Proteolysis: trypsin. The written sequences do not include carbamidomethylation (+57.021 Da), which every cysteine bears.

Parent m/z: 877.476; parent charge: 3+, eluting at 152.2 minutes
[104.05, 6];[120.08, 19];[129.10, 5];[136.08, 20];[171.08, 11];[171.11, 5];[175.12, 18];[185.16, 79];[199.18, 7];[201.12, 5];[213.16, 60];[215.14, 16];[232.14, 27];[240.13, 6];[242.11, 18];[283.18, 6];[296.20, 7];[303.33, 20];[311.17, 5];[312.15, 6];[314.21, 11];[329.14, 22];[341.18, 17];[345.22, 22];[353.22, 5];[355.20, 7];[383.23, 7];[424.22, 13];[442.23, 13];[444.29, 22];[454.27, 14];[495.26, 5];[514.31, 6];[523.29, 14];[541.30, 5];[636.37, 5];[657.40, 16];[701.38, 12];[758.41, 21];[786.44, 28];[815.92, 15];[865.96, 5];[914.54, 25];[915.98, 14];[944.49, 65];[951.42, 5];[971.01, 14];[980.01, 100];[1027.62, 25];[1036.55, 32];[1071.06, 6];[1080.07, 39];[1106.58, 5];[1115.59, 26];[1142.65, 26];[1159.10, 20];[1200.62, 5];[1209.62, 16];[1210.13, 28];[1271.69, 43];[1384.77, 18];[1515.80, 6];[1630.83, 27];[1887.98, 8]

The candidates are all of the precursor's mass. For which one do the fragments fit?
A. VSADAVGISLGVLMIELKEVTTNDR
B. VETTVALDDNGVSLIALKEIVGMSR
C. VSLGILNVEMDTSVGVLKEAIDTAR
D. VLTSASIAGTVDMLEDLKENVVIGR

Answer: D

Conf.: almost certain, 99%
Assignments:
175.12 → y1
232.14 → y2
345.22 → y3
444.29 → y4
657.40 → y6
786.44 → y7
914.54 → y8
1027.62 → y9
514.31 → y9 2+
1142.65 → y10
1271.69 → y11
1384.77 → y12
1515.80 → y13
758.41 → y13 2+
1630.83 → y14
815.92 → y14 2+
915.98 → y16 2+
1887.98 → y17
944.49 → y17 2+
980.01 → y18 2+
1036.55 → y19 2+
1080.07 → y20 2+
1159.10 → y22 2+
1209.62 → y23 2+
213.16 → b2
314.21 → b3
1115.59 → b12
971.01 → y18-H2O 2+
1071.06 → y20-H2O 2+
1106.58 → y21-H2O 2+
1200.62 → y23-H2O 2+
296.20 → b3-H2O
383.23 → b4-H2O
454.27 → b5-H2O
541.30 → b6-H2O
185.16 → a2
171.11 → IG internal
201.12 → SI internal
215.14 → LT internal
442.23 → ENVV internal
104.05 → M immonium
1210.13 → y23 2+ iso1